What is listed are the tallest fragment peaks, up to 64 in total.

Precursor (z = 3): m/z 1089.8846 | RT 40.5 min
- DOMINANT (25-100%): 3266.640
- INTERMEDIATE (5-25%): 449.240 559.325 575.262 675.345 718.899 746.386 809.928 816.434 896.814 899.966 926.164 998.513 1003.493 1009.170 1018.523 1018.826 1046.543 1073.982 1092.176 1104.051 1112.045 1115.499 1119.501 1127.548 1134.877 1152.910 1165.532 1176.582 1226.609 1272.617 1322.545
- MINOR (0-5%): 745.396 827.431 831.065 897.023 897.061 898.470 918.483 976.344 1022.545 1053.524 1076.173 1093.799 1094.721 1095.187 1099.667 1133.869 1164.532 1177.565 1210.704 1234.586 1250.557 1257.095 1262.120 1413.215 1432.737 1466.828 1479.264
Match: FVAQIDAATGAMGWTQ[+0.9840]PTSTPIHAAPTVVDGR
Conf.: weak, 50%
Runners-up: none in contention
Fragment ions: b5 559.325 | b7 745.396 | y16 2+ 809.928 | b8 816.434 | y10 1022.545 | y20 2+ 1046.543 | y21 2+ 1112.045 | b12 1176.582 | y24 2+ 1226.609 | y25 2+ 1262.120

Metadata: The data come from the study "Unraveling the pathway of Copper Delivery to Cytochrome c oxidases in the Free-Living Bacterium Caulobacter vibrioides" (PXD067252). The sample originates from Caulobacter vibrioides NA1000. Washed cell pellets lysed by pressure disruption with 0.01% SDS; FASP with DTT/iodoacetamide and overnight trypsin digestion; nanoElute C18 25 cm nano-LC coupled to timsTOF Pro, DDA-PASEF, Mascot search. Sample conditions: strain: NA1000; material: whole cells. enzyme=trypsin. Mass spectrometer used: timsTOF Pro.